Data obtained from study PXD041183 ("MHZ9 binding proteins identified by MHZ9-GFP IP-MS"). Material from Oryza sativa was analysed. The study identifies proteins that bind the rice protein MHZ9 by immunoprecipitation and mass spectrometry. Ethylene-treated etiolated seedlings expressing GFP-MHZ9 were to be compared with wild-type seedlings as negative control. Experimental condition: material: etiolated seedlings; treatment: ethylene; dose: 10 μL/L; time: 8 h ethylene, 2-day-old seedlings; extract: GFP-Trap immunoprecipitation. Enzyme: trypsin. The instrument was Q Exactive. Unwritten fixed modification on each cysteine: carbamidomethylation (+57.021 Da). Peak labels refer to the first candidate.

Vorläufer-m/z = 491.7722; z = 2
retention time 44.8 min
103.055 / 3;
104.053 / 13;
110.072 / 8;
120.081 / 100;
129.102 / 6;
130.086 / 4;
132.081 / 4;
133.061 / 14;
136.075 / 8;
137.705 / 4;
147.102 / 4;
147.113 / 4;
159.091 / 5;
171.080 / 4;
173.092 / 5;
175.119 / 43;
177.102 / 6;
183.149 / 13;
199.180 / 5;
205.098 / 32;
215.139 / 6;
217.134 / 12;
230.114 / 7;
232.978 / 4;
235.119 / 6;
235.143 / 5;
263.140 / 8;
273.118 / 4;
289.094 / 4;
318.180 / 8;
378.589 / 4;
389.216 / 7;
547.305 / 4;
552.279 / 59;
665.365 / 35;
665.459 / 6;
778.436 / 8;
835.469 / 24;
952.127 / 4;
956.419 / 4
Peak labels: 175.12 y(1); 389.22 y(3); 552.28 y(4); 665.37 y(5); 835.47 y(7); 205.10 b(2); 318.18 b(3); 273.12 y(2)-NH3; 177.10 a(2); 235.14 internal YV-CO; 263.14 internal YV; 120.08 imm. F; 136.08 imm. Y
Ranked matches:
1. FGLIYVDR [confident]
Mods: none
Calculated monoisotopic mass: 981.5284 Da
Precursor mass error: +1.5 ppm
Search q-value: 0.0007
Measured neutral mass: 981.530 Da
Order not shown by the fragments: V6-D7